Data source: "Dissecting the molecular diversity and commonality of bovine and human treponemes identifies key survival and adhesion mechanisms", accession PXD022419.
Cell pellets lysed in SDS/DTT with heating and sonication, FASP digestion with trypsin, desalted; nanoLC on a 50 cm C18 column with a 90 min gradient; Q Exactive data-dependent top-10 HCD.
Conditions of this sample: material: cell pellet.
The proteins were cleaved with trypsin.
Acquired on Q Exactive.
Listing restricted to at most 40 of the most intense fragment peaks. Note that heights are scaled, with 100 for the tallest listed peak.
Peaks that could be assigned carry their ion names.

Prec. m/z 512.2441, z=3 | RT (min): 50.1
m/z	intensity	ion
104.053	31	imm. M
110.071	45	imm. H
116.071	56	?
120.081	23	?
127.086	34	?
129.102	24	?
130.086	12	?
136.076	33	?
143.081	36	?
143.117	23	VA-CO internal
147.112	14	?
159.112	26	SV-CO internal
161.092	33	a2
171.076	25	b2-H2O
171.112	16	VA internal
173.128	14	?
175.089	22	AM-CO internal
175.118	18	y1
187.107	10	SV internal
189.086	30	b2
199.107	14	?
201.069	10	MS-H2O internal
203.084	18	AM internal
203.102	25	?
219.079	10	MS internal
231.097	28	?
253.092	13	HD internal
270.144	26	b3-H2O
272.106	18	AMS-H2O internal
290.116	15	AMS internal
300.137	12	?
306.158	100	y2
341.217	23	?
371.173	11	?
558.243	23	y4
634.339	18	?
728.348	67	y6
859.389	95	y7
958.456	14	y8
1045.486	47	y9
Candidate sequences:
1. STVAMSVMGLHDMR (99%)
PTMs: none
Formula: C62H107N19O20S3
Error: +0.2 ppm
Bond coverage: 8 of 13
Protein: Oligopeptide/dipeptide ABC transporter, ATP-binding protein domain (HMPREF9195_01697, A0AA87TFU5)
Protein positions: 50-63
Neutral mass: 1533.710 Da
Order not fixed by the main ion series: S1-T2, V3-M5, G9-L10, H11-D12